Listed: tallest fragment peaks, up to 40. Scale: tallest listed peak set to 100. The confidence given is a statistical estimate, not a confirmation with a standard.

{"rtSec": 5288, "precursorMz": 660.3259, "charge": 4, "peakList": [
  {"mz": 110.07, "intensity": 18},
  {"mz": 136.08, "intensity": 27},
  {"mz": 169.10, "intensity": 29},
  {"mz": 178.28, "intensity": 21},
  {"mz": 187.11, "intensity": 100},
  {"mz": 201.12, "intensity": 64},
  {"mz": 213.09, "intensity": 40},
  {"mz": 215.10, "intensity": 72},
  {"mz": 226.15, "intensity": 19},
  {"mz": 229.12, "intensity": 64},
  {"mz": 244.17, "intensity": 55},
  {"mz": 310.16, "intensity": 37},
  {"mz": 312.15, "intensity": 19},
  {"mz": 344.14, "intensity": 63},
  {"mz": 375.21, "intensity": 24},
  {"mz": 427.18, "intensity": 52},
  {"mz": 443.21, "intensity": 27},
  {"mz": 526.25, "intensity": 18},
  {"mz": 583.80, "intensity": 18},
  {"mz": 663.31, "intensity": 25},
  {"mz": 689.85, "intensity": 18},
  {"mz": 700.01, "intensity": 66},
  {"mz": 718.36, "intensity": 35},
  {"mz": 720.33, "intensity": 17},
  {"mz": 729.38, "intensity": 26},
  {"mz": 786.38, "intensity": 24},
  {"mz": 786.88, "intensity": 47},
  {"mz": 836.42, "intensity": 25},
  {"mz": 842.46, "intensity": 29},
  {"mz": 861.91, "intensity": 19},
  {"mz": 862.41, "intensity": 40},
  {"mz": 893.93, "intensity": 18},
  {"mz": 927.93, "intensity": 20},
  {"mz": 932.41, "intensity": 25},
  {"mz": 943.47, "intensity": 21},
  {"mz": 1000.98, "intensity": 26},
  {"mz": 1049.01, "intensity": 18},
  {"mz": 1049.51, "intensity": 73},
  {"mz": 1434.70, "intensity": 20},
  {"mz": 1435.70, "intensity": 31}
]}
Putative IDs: {"VDIDVPDVDVHGPDWHLK[Biotin]MPK": "low, 40%"}
Fragment matches:
110.07,imm(H)
187.11,a2
215.10,b2
226.15,y2-H2O
244.17,y2
312.15,int DVP
344.14,int DID
375.21,y3
427.18,int DVPD
443.21,b4
526.25,int PDVDV
663.31,int PDVDVH
729.38,y4
786.38,y11^2
842.46,y5
1049.01,y16^2
1049.51,b10-H2O
1434.70,y10
1435.70,y10 iso1

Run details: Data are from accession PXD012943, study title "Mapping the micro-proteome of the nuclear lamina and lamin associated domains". Sample source (organism): Mus musculus. The sample was digested using trypsin. The instrument was LTQ Orbitrap, and the fragmentation method was HCD.